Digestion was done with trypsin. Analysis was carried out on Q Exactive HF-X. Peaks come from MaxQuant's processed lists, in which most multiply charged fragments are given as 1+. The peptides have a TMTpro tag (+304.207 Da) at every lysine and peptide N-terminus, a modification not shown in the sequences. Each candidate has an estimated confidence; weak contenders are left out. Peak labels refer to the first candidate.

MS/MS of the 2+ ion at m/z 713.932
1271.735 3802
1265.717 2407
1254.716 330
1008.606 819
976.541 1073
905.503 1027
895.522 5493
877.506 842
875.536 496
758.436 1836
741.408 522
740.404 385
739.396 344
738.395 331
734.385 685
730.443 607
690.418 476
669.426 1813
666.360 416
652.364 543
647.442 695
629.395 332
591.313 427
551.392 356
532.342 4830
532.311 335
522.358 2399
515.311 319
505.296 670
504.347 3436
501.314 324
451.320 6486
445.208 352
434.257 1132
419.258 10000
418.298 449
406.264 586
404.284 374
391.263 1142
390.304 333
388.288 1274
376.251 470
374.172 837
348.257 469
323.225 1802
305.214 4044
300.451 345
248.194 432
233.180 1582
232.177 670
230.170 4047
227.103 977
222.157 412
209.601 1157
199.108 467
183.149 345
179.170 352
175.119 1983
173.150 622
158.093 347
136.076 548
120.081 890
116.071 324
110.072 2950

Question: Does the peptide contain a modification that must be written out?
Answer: Negative.

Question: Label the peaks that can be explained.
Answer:
451.320 y1
522.358 y2
669.426 y3
895.522 y5
1008.606 y6
419.258 b1
532.342 b2
629.395 b3
758.436 b4
905.503 b5
976.541 b6
877.506 y5-18
515.311 b2-17
741.408 b4-17
391.263 a1
504.347 a2
730.443 a4
199.108 int PE-28
227.103 int PE
374.172 int PEF
445.208 int PEFA
120.081 imm F
305.214 tag ion

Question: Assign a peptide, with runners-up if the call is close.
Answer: {"NLPEFAK": "confident, 99%"}

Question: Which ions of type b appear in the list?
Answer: b1, b2, b3, b4, b5 and b6.

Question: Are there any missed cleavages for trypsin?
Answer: No site was missed.

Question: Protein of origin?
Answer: Negative elongation factor C/D (NELFCD, Q8IXH7), residues 223 to 229.